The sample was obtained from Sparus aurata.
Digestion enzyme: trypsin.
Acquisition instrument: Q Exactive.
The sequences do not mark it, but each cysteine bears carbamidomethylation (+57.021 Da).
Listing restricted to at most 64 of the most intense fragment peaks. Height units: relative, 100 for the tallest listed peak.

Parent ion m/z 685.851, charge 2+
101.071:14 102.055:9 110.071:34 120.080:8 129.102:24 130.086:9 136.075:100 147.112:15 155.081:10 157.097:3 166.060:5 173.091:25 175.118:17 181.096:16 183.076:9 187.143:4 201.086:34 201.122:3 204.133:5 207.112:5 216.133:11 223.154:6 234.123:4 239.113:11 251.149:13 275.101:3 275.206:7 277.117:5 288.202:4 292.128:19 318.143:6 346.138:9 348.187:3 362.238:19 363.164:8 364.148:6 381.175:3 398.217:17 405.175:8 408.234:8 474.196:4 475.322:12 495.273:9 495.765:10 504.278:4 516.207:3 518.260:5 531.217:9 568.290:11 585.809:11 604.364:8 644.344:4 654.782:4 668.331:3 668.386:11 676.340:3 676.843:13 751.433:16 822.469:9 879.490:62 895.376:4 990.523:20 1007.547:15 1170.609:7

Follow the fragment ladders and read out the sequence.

The neutral mass of the precursor (m/z 685.851, 2+) is 1369.687 Da.

y ladder, starting at 19.018 for water plus a proton, read from the C-terminus:
y1 147.112: +128.094 = K
y2 275.206: +128.094 = K
y3 362.238: +87.032 = S
y4 475.322: +113.084 = L/I
y5 604.364: +129.042 = E
y6 751.433: +147.069 = F
y7 822.469: +71.036 = A
y8 879.490: +57.021 = G
y9 1007.547: +128.057 = Q
y10 1170.609: +163.062 = Y
Delta (MH+ - last y): 200.09 = a gap (could be A + E, in either order)

The b ions, taken from the N-terminus, build up from a proton (1.007):
b2 201.086: +200.079 = a gap (could be A + E, in either order)
b3 364.148: +163.062 = Y

Reading, N- to C-terminus: [gap 200.079]YQGAFELSKK (unresolved stretches are given as masses). L stands for leucine or isoleucine, which have the same mass.

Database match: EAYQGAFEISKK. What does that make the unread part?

The gap of 200.079 is EA, calculated 200.080.
Whole peptide: calculated 1369.688 Da, measured 1369.687.

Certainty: high
Ions assigned: 136.08: imm(Y) | 879.49: y8 | 201.09: b2 | 173.09: a2 | 129.10: y1-H2O | 990.52: y9-NH3 | 292.13: YQ internal | 362.24: y3 | 751.43: y6 | 147.11: y1 | 1007.55: y9 | 101.07: imm(Q) | 676.84: precursor-H2O 2+ | 475.32: y4 | 585.81: y10 2+ | 216.13: SK internal | 495.77: y9-NH3 2+ | 183.08: b2-H2O | 130.09: y1-NH3 | 495.27: y9-H2O 2+ | 531.22: b5-H2O | 346.14: b3-H2O | 822.47: y7 | 102.06: a1 | 120.08: imm(F) | 604.36: y5 | 363.16: AYQ internal | 405.18: GAFE internal | 1170.61: y10 | 275.21: y2 | 364.15: b3 | 277.12: FE internal | 474.20: b4-H2O | 504.28: y9 2+ | 201.12: IS internal